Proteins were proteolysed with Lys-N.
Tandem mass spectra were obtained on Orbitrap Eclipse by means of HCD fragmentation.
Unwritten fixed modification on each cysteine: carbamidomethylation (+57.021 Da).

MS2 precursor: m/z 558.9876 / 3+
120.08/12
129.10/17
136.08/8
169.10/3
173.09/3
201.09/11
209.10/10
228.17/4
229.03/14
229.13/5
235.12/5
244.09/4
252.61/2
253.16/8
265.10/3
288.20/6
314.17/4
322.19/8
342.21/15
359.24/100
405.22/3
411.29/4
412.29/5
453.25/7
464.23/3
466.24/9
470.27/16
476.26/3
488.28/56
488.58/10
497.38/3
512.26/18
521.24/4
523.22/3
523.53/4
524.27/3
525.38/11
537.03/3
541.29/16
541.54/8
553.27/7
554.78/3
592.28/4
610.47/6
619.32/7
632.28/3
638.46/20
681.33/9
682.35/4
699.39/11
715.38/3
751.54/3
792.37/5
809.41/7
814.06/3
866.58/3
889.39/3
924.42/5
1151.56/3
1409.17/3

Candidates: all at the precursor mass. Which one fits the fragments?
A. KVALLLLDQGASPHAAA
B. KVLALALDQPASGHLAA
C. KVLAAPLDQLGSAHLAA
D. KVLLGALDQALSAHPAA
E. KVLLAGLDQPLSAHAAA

KVALLLLDQGASPHAAA, option A.

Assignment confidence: secure, 99%
Annotation: y5 at 466.24 | y6 at 553.27 | y8 at 681.33 | y10 at 924.42 | b2 at 228.17 | b4 at 412.29 | b5 at 525.38 | b6 at 638.46 | b7 at 751.54 | b8 at 866.58 | y9-NH3 at 792.37 | a6 at 610.47